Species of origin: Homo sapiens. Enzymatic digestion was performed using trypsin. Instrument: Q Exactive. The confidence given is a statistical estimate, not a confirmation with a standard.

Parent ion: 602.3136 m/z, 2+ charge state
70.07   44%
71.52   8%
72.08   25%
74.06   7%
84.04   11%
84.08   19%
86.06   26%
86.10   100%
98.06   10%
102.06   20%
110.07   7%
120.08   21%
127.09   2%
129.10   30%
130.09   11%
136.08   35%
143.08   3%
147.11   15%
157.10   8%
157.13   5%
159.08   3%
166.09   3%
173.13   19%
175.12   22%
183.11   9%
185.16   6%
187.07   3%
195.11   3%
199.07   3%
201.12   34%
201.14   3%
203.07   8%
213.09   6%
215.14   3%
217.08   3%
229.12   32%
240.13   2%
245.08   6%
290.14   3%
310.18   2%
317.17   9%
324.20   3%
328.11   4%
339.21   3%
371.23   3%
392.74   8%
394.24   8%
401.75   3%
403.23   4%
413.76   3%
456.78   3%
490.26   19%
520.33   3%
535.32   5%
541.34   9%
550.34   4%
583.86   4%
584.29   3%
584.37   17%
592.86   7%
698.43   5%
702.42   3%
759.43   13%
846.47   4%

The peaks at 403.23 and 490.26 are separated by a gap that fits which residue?
Observed difference: 87.03. Matching residue: serine (S). Residue mass: 87.03.

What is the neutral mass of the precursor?
The expression (m/z − 1.00728) × 2 evaluates to 1202.613 Da.

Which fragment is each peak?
{"y1": 175.12, "y2": 290.14, "y3": 403.23, "y4": 490.26, "y7": 759.43, "y8": 846.47, "b2": 229.12, "a2": 201.12, "immonium V": 72.08, "immonium E-H2O": 84.04, "immonium L/I": 86.10, "immonium E": 102.06}

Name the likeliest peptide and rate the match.
1. LDESGVLSLDR, probability 99%

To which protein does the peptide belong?
Hypoxia up-regulated protein 1 (HYOU1, Q9Y4L1), residues 545 to 555.